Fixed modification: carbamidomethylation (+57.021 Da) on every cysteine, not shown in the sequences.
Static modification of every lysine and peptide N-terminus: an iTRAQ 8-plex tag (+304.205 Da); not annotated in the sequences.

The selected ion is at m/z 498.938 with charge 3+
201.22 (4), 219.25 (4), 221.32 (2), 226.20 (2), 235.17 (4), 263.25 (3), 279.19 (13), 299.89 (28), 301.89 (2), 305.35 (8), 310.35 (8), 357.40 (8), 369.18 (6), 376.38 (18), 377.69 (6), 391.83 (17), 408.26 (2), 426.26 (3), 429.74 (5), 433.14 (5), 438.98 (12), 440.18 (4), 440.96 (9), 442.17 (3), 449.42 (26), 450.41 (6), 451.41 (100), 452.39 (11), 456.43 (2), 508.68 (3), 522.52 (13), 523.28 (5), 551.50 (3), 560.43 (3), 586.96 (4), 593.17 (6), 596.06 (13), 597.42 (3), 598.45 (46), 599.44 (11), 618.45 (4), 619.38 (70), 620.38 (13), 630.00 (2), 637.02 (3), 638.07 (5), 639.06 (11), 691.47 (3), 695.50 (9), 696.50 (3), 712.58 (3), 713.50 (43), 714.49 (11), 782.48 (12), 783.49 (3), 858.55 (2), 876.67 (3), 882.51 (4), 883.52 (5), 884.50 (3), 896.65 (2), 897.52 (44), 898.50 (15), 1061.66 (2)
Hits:
1) ANEYDFK (very high)
Modified residues: only the fixed ones
Share of listed intensity explained: 72%
Bonds covered: 5 of 6
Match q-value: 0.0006
Identified fragments: 451.41 [y1] | 226.20 [y1^2+] | 598.45 [y2] | 299.89 [y2^2+] | 713.50 [y3] | 876.67 [y4] | 438.98 [y4^2+] | 560.43 [y6^2+] | 376.38 [b1] | 619.38 [b3] | 310.35 [b3^2+] | 782.48 [b4] | 391.83 [b4^2+] | 897.52 [b5] | 449.42 [b5^2+] | 695.50 [y3-18] | 858.55 [y4-18] | 452.39 [y1 13C] | 599.44 [y2 13C] | 620.38 [b3 13C] | 714.49 [y3 13C] | 783.49 [b4 13C] | 898.50 [b5 13C]

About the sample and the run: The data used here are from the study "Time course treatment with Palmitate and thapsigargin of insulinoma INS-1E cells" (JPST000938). Species of origin: Rattus rattus. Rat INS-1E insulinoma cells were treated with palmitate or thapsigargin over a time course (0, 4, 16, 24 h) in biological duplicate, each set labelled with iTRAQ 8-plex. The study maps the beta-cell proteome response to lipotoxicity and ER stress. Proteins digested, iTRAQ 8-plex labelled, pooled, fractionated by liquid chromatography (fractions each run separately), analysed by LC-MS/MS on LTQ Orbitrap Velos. Experimental condition: material: INS-1E insulinoma cells; strain: INS-1E. Peptides were produced with trypsin as the protease. How were the spectra acquired? On LTQ Orbitrap Velos, using CID. Fragment tolerance: 0.5 m/z.